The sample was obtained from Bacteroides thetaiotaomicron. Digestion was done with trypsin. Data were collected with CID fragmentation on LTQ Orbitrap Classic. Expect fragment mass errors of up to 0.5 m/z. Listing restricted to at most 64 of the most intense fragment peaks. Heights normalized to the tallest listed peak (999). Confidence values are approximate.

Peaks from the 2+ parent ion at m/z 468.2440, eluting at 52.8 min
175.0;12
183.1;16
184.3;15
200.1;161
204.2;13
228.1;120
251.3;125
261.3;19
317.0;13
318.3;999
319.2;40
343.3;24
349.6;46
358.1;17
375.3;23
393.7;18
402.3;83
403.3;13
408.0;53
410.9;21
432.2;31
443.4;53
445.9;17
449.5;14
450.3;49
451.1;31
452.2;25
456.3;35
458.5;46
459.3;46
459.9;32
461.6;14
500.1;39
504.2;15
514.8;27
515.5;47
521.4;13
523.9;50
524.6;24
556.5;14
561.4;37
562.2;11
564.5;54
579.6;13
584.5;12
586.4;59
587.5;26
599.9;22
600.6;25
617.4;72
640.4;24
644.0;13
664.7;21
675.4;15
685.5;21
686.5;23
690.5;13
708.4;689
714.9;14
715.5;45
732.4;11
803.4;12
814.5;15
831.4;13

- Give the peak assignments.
  y3 +DGK = 319.2; y4 +I = 432.2; y5 +E = 561.4; y6 +F = 708.4; b2 +NI = 228.1; b3 +F = 375.3; b5 +EI = 617.4; y7-18(2+) = 402.3; a2 = 200.1; parent-18(2+) = 459.3; y5 13C = 562.2

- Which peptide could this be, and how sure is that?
  1. NIFEIDGK: near certain, 99%

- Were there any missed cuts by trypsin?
  Zero.

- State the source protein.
  Peptidyl-prolyl cis-trans isomerase (KHY35_14045, A0A6A2JHP0), residues 85 to 92; it is shared, with other genes numbering 2.